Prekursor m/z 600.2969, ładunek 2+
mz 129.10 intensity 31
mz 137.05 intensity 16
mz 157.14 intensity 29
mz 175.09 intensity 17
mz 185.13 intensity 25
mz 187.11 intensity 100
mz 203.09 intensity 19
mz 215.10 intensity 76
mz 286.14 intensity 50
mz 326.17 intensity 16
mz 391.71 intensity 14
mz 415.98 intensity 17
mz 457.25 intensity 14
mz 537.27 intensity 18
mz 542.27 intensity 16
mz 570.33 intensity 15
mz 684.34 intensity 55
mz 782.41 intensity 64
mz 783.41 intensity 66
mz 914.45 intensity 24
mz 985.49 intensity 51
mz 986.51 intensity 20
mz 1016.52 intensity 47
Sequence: DVAMVFQDFK - near certain
Monoisotopic mass: 1198.5692 Da
Share of listed intensity explained: 63%
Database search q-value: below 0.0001
Order taken from the database: D1-V2, Q7-K10
What each peak is:
187.11,a2
215.10,b2
783.41,y6
684.34,y5
985.49,y8
286.14,b3
129.10,y1-H2O
914.45,y7
203.09,internal-AM
537.27,y4
175.09,internal-AM-CO

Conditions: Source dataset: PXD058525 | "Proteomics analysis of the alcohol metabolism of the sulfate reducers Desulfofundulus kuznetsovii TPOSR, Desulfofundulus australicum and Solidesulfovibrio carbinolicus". Conditions of this sample: material: cells; genotype: wild type; treatment: electron donor: ethanol; dose: 20 mM; medium: sulfate basal medium with cobalt and vitamin B12; time: mid-exponential phase. The protein sample was treated with trypsin for digestion. Fragment spectra were generated by HCD and measured on Orbitrap Exploris 480.